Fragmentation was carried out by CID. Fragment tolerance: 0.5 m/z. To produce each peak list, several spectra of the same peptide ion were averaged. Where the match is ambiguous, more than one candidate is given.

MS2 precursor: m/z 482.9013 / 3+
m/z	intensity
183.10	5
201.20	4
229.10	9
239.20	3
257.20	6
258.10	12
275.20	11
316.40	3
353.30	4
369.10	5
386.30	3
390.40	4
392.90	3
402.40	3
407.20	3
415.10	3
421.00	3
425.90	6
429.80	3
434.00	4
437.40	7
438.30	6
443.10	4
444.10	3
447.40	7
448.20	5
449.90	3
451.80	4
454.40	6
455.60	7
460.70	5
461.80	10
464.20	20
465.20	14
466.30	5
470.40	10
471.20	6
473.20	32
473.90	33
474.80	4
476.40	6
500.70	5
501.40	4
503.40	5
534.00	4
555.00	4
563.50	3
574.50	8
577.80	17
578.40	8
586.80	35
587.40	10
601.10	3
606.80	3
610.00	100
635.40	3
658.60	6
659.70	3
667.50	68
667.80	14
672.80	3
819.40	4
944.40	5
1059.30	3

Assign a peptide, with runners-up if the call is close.
IDAM(ox)RPEDLDQK
P(correct): 99%

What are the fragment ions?
a(2) 201.20; b(2) 229.10; y(2)-H2O 257.20; y(2)-NH3 258.10; y(2) 275.20; b(4) 447.40; b(8)-NH3²⁺ or b(8)-H2O²⁺ 464.20; b(8)²⁺ 473.20; y(4) 503.40; y(9)²⁺ 574.50; b(10)-H2O²⁺ 577.80; b(10)²⁺ 586.80; y(10)²⁺ 610.00; y(11)²⁺ 667.50; b(8) 944.40

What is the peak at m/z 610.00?
The signal at m/z 610.00 is annotated y(10)²⁺: the last 10 residues (AMRPEDLDQK), charge 2+.